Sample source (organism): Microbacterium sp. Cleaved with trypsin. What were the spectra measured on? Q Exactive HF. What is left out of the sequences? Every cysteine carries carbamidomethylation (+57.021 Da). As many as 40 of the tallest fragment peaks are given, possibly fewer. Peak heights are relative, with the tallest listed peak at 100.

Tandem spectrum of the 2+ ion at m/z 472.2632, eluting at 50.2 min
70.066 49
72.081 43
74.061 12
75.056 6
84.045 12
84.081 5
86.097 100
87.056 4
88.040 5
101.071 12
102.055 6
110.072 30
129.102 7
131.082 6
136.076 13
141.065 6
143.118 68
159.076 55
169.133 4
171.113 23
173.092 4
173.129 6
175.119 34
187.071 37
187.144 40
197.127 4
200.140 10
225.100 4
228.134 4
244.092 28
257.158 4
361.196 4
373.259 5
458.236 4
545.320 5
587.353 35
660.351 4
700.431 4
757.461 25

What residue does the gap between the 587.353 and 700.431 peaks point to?
Gap: 113.078 | Match: leucine or isoleucine (L/I) | Residue mass: 113.084

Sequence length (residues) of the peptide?
Number of residues: 9.

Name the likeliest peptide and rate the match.
DAGLDVVVR
ID confidence: almost certain
Next best: none found

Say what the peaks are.
immonium V	72.081
immonium L/I	86.097
a1	88.040
int GL-CO	143.118
a2	159.076
int GL	171.113
y1	175.119
b2	187.071
b3	244.092
y2-NH3	257.158
y3	373.259
y5	587.353
y6	700.431
y7	757.461

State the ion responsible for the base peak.
The peak at m/z 86.097 comes from immonium L/I, that is, the immonium ion of leucine or isoleucine.